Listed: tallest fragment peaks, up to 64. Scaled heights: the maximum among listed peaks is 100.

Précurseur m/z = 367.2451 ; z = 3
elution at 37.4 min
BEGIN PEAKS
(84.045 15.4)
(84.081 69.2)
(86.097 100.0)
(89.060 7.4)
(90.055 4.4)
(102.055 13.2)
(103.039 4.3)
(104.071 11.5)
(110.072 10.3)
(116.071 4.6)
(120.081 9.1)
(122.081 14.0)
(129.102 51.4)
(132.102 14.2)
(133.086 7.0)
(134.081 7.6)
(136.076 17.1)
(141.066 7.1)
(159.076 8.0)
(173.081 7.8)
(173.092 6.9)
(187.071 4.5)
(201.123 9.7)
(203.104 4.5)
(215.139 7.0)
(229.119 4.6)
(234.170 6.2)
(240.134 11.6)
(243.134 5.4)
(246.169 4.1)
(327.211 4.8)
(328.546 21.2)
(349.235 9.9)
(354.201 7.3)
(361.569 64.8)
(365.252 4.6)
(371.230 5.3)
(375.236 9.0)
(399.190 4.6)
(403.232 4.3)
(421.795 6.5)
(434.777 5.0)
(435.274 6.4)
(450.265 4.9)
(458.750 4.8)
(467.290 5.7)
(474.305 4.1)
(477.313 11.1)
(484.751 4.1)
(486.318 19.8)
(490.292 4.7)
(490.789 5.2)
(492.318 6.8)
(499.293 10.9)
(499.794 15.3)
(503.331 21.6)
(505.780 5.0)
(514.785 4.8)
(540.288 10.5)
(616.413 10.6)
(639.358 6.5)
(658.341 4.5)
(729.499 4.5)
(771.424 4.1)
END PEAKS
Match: KELLLKRTV 99%
Mods: none
Calculated monoisotopic mass: 1098.7125 Da
From protein: Cyclin-dependent kinase 2-interacting protein (CINP, Q9BW66)
Residues: 158-166
Organism: Homo sapiens
Order not shown by the fragments: R7-V9
Fragment ions:
BEGIN PEAKS
(84.045 15.4) = Imm-E-H2O
(84.081 69.2) = Imm-K-NH3
(86.097 100.0) = Imm-L/I
(89.060 7.4) = none
(90.055 4.4) = none
(102.055 13.2) = Imm-E
(103.039 4.3) = none
(104.071 11.5) = none
(110.072 10.3) = none
(116.071 4.6) = none
(120.081 9.1) = none
(122.081 14.0) = none
(129.102 51.4) = none
(132.102 14.2) = none
(133.086 7.0) = none
(134.081 7.6) = none
(136.076 17.1) = none
(141.066 7.1) = none
(159.076 8.0) = none
(173.081 7.8) = none
(173.092 6.9) = none
(187.071 4.5) = none
(201.123 9.7) = y2-H2O
(203.104 4.5) = none
(215.139 7.0) = none
(229.119 4.6) = none
(234.170 6.2) = none
(240.134 11.6) = b2-H2O
(243.134 5.4) = none
(246.169 4.1) = none
(327.211 4.8) = none
(328.546 21.2) = none
(349.235 9.9) = none
(354.201 7.3) = b3-NH3
(361.569 64.8) = parent-NH3+++
(365.252 4.6) = y6++
(371.230 5.3) = b3
(375.236 9.0) = y3
(399.190 4.6) = none
(403.232 4.3) = none
(421.795 6.5) = y7++
(434.777 5.0) = none
(435.274 6.4) = none
(450.265 4.9) = none
(458.750 4.8) = none
(467.290 5.7) = b4-NH3
(474.305 4.1) = none
(477.313 11.1) = y8-H2O++
(484.751 4.1) = none
(486.318 19.8) = y8++
(490.292 4.7) = none
(490.789 5.2) = none
(492.318 6.8) = none
(499.293 10.9) = none
(499.794 15.3) = none
(503.331 21.6) = y4
(505.780 5.0) = none
(514.785 4.8) = none
(540.288 10.5) = none
(616.413 10.6) = y5
(639.358 6.5) = none
(658.341 4.5) = none
(729.499 4.5) = y6
(771.424 4.1) = none
END PEAKS

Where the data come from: Sample organism: Homo sapiens. Conditions of this sample: strain: HMy2.C1R transfected with HLA-B*40:02; material: B lymphoblastoid cells; extract: HLA class I-bound peptides (W6/32 immunoaffinity, acid elution). Peptides analyzed as is, no protease digest. Recorded with HCD fragmentation (instrument: Q Exactive).